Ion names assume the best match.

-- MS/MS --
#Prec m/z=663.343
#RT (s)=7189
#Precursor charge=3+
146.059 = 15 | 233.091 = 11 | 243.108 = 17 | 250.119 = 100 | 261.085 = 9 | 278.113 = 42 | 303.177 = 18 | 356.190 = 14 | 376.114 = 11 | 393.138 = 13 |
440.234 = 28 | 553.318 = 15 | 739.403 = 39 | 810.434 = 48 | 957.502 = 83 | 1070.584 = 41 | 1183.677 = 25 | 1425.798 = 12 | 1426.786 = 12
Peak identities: 243.108 = internal-GGQ, 250.119 = a2, 261.085 = b2-NH3, 278.113 = b2, 303.177 = y2, 356.190 = internal-GGQL, 376.114 = b3-NH3, 393.138 = b3, 440.234 = y3, 553.318 = y4, 739.403 = y5, 810.434 = y6, 957.502 = y7, 1070.584 = y8, 1183.677 = y9
Proposed peptide: NYDAVGGQLLFAWLHQR - fair, 80%; else NYDGLGGQLLFAWLHQR - speculative, 15%
More than one sequence is compatible with the scan.
Neutral mass: 1987.007 Da

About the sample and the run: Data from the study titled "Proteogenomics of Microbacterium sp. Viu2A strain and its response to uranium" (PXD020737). Organism of origin: Microbacterium sp. Recorded for this sample: strain: Viu2A. Peptides were produced with trypsin as the protease. The spectra were recorded on Q Exactive HF.